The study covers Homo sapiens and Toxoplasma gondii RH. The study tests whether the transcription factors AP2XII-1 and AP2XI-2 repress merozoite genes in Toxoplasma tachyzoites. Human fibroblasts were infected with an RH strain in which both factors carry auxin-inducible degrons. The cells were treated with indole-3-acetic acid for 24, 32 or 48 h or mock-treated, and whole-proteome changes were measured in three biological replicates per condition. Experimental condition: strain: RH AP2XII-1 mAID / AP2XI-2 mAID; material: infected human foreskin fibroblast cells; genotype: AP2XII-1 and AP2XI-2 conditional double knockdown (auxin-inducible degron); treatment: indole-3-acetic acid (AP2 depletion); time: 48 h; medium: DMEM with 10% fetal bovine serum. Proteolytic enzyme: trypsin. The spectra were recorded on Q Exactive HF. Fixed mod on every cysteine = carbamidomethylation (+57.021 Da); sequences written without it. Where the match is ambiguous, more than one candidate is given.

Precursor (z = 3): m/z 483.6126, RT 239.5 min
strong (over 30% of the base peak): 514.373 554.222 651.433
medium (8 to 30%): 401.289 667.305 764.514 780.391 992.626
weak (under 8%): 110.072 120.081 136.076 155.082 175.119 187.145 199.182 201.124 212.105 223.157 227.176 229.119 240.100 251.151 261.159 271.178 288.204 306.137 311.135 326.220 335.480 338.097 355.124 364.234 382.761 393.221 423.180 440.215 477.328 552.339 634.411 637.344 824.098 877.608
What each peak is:
mz,ion
175.119,y(1) +R
288.204,y(2) +L
401.289,y(3) +L
514.373,y(4) +L
651.433,y(5) +H
326.220,y(5)²⁺
764.514,y(6) +I
382.761,y(6)²⁺
877.608,y(7) +L
992.626,y(8) +D
271.178,y(2)-NH3
634.411,y(5)-NH3
552.339,y(9)-NH3²⁺
311.135,b(3)-H2O
554.222,b(5)-H2O
667.305,b(6)-H2O
780.391,b(7)-H2O
199.182,internal LI-CO
201.124,internal DL-CO
223.157,internal IH-CO
227.176,internal LI
229.119,internal DL
251.151,internal IH
364.234,internal LIH
110.072,H immonium
Top hit: QAEQDLIHLLLR
Confidence: secure, 99%
Calculated mass: 1447.8147 Da
Precursor mass error: +0.9 ppm
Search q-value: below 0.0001
Source protein: Non-specific serine/threonine protein kinase (BN1205_015350, B9Q562)
Species: Toxoplasma gondii